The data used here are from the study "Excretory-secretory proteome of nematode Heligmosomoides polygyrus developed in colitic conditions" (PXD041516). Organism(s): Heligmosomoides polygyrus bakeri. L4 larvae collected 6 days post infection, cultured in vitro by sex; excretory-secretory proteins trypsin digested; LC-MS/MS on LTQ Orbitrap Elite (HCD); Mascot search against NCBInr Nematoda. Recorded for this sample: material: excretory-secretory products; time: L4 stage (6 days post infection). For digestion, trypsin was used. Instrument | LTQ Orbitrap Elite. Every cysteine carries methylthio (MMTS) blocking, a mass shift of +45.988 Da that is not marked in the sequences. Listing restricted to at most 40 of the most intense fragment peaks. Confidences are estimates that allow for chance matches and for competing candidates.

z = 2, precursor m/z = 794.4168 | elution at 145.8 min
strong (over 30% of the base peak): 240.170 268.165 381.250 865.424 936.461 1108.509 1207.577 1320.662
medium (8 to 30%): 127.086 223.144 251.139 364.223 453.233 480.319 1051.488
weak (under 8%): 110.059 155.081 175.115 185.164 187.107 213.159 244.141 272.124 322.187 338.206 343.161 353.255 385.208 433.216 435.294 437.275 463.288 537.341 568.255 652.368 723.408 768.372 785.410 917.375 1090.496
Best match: (+26.02)-QILVGDAPSLDMFR
How sure: 80%
Runners-up: none of these (20%)
Observed mass: 1586.819 Da
Peak labels: 127.086 is a1, 155.081 is b1, 185.164 is internal LV-CO, 213.159 is internal LV, 240.170 is a2, 251.139 is b2-NH3, 268.165 is b2, 272.124 is internal VGD, 322.187 is y2, 343.161 is internal VGDA, 353.255 is a3, 364.223 is b3-NH3, 381.250 is b3, 385.208 is internal LVGD, 433.216 is y7^2+, 453.233 is y3, 463.288 is b4-NH3, 480.319 is b4, 537.341 is b5, 568.255 is y4, 652.368 is b6, 723.408 is b7, 768.372 is y6, 785.410 is precursor-H2O^2+, 865.424 is y7, 936.461 is y8, 1051.488 is y9, 1090.496 is y10-H2O, 1108.509 is y10, 1207.577 is y11, 1320.662 is y12